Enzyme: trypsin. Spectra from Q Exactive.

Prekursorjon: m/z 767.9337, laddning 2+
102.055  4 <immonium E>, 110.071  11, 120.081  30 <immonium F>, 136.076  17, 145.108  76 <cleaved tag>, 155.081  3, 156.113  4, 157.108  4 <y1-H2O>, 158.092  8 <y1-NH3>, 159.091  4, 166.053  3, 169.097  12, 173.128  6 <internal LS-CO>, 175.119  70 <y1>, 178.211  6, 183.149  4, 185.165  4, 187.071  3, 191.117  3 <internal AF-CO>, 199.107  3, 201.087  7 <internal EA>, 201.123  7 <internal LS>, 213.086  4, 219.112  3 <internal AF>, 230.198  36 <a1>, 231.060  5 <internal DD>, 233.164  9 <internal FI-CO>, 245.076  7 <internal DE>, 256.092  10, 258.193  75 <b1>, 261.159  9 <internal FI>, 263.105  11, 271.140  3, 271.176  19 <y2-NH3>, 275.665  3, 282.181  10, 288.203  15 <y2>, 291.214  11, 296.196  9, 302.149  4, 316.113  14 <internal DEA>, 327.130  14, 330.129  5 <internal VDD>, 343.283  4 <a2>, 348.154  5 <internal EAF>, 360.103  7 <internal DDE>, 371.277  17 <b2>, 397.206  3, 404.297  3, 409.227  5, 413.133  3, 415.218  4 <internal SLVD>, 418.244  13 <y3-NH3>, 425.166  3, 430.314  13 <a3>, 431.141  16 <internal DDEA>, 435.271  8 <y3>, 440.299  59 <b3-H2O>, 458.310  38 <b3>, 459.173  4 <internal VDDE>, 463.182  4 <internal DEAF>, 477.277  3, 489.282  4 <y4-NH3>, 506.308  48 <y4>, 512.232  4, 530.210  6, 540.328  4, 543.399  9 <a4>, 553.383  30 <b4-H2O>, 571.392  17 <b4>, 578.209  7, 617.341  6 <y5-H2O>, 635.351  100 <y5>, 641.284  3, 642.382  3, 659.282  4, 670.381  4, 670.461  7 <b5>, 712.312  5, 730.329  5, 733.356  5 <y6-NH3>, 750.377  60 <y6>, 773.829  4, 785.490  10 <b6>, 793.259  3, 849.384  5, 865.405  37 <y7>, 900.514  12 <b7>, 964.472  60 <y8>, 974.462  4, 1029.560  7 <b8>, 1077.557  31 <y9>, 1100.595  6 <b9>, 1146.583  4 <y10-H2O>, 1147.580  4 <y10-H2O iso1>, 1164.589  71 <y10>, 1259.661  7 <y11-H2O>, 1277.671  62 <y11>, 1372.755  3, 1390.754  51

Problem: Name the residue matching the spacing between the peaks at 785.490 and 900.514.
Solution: It works out to 115.024, which fits aspartate (D) (residue mass 115.027).

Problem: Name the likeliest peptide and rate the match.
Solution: [iTRAQ4plex]-LLSLVDDEAFIR [0.99]